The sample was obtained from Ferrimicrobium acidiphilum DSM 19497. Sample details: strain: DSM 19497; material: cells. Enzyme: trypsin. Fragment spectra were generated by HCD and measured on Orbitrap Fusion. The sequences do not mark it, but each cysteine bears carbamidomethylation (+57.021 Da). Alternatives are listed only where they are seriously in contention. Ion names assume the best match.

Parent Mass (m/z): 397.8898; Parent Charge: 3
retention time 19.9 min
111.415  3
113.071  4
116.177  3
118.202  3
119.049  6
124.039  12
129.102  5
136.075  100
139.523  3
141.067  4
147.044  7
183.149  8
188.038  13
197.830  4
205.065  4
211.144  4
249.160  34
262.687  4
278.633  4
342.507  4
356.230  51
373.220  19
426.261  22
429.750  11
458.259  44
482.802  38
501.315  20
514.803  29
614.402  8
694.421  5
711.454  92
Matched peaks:
136.075  immonium Y
711.454  y6+
356.230  y6++
458.259  y8++
482.802  y9-CH4SO++
249.160  a2+
514.803  y9++
426.261  y8-CH4SO++
501.315  y4+
373.220  y3+
429.750  y7++
614.402  y5+
183.149  int PI-CO
694.421  y6-NH3+
211.144  int PI
205.065  int GM(+15.99)
ID: YLGM(+15.99)PIKPTR (secure)
Modified residues: oxidation on M4; Molecular formula: C54H90N14O14S; Theoretical neutral mass: 1190.6482 Da; Mass error: -0.5 ppm; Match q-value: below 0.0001